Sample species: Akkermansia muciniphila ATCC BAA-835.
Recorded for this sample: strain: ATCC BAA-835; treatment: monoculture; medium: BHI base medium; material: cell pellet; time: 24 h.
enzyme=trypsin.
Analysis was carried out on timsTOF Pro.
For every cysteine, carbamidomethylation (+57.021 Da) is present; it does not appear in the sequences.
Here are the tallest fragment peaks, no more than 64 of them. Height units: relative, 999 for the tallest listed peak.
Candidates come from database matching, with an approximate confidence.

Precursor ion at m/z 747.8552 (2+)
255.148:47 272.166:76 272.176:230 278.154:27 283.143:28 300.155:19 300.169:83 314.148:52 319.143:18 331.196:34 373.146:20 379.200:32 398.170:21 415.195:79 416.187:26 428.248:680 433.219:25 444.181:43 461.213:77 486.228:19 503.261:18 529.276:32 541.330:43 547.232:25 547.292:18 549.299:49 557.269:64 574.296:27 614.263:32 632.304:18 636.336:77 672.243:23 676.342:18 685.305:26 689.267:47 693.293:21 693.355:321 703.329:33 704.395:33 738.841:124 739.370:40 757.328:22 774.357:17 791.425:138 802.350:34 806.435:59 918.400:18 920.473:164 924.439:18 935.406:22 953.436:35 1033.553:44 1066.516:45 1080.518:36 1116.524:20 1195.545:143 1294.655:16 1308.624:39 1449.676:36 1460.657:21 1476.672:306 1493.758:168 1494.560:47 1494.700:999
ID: WIDCNIGSGLTMK
Chance of being right: 99%
Other contenders: none in contention
Elemental formula: C64H103N17O20S2
Theoretical neutral mass: 1493.7007 Da
Cleavages seen: 10 of 12
Taxon: Akkermansia muciniphila
Residues the ladder does not order: G9-L10, M12-K13
Peak assignments:
278.154,y2+
379.200,y3+
549.299,y5+
636.336,y6+
693.355,y7+
806.435,y8+
920.473,y9+
1080.518,y10+
1195.545,y11+
1308.624,y12+
300.169,b2+
415.195,b3+
689.267,b5+
802.350,b6+
1116.524,b10+
672.243,b5-NH3+
272.176,a2+
774.357,a6+
738.841,precursor-H2O++
1494.700,precursor+
Probable second peptide in the scan: AAGNFIESYIPPSK (2+), giving y3+ 331.196, y4+ 428.248, b5+ 461.213, y5+ 541.330, b6+ 574.296, y6+ 704.395, y7+ 791.425, b9+ 953.436, y9+ 1033.553, b10+ 1066.516, y11+ 1294.655